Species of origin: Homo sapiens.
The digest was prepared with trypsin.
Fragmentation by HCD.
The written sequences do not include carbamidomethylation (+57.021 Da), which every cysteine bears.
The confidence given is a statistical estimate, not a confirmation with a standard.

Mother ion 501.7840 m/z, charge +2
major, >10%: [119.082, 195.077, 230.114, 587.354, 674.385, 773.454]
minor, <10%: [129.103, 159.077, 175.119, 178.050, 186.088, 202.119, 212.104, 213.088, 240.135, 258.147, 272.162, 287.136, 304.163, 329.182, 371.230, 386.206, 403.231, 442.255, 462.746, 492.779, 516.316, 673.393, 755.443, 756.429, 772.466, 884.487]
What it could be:
1. TQVSAIVQ(deam)R - 99%
Modified residues: deamidation on Q8 | Formula: C42H75N13O15 | Calculated monoisotopic mass: 1001.5506 Da | Matched intensity: 85% | Bond coverage: 7 of 8 | Taxon: Homo sapiens | Order taken from the database: T1-Q2
Assignments: 159.077 int SA, 175.119 y1, 202.119 a2, 212.104 b2-H2O, 213.088 b2-NH3, 230.114 b2, 240.135 int VSA-H2O, 258.147 int VSA, 272.162 int SAI, 287.136 y2-NH3, 304.163 y2, 329.182 b3, 371.230 int VSAI, 386.206 y3-NH3, 403.231 y3, 442.255 y8-H2O^2, 492.779 prec-H2O^2, 516.316 y4, 587.354 y5, 674.385 y6, 755.443 y7-H2O, 756.429 y7-NH3, 773.454 y7, 884.487 y8-NH3